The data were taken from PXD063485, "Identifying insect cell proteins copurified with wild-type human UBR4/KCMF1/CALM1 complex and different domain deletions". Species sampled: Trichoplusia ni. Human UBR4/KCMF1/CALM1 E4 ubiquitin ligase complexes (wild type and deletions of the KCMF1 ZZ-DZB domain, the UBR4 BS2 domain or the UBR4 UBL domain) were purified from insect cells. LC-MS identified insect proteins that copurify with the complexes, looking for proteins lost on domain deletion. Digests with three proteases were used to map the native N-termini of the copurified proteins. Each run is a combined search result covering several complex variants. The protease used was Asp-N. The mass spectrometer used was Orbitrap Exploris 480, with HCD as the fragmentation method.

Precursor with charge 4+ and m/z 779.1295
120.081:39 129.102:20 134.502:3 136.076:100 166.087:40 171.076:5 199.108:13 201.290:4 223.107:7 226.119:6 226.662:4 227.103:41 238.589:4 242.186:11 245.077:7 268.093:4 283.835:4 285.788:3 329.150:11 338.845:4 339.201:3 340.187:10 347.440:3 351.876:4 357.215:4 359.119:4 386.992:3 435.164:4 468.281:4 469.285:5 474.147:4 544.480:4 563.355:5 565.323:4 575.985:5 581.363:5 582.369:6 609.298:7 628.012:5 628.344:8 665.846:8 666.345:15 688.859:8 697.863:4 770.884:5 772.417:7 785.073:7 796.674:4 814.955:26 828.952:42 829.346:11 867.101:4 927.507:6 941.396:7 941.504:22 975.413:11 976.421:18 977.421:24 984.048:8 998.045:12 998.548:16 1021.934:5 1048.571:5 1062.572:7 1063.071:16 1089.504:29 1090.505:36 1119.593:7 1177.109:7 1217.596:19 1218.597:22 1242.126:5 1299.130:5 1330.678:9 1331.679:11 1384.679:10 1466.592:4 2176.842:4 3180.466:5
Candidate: DWNNLLRRKAEFIPQLENDEDTSYF
Probability: 90%
Formula: C139H205N37O45 | Monoisotopic mass: 3112.4890 Da | Taxon: Trichoplusia ni | Measured neutral mass: 3112.489 Da | Order taken from the database: D1-F12, P14-Q15, E20-D21, T22-S23
Marked peaks: 120.081 F immonium | 136.076 Y immonium | 166.087 y1 | 329.150 y2 | 339.201 internal IPQ | 359.119 internal END | 474.147 internal NDED | 628.012 b15+++ | 628.344 b15+++ 13C | 772.417 b12++ | 785.073 b19+++ | 828.952 b13++ | 941.504 b15++ | 998.045 b16++ | 998.548 b16++ 13C | 1062.572 b17++ | 1063.071 b17++ 13C | 1119.593 b18++ | 1177.109 b19++ | 1299.130 b21++ | 1384.679 b23-NH3++